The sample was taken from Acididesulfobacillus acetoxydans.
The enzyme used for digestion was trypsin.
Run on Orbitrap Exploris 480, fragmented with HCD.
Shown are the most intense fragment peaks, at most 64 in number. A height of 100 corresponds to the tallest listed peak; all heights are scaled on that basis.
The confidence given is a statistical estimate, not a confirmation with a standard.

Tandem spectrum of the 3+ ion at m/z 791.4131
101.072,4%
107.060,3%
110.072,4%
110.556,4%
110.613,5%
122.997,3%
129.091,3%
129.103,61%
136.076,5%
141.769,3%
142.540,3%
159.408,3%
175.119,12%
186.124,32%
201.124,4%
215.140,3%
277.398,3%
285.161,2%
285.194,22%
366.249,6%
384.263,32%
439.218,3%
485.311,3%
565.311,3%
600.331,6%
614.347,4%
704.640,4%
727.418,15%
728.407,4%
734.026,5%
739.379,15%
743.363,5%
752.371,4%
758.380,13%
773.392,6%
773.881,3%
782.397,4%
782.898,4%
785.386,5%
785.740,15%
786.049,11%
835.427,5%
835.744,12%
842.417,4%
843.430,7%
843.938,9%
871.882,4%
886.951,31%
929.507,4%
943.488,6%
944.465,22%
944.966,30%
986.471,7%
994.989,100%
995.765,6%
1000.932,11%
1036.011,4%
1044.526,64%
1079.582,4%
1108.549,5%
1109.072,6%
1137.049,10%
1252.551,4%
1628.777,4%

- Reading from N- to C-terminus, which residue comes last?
  Arginine, R.

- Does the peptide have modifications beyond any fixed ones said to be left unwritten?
  Modifications to report: none.

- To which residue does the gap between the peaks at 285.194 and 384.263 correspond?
  The residue mass of valine (V) is 99.068, which matches the gap of 99.069.

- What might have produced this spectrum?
  VGKVTDSLSRQEETDYLYLR, probability 99%

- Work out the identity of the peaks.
  101.072 imm. Q; 129.103 a2; 136.076 imm. Y; 175.119 y1; 186.124 internal GK; 201.124 internal VT; 285.194 b3; 366.249 b4-H2O; 384.263 b4; 485.311 b5; 600.331 b6; 727.418 y5; 739.379 y18+++; 785.740 prec-NH3+++; 843.430 y13++; 843.938 y13++ isotope; 886.951 y14++; 943.488 y7; 944.465 y15++; 944.966 y15++ isotope; 986.471 y16-NH3++; 994.989 y16++; 1036.011 y17-NH3++; 1044.526 y17++; 1628.777 b15-NH3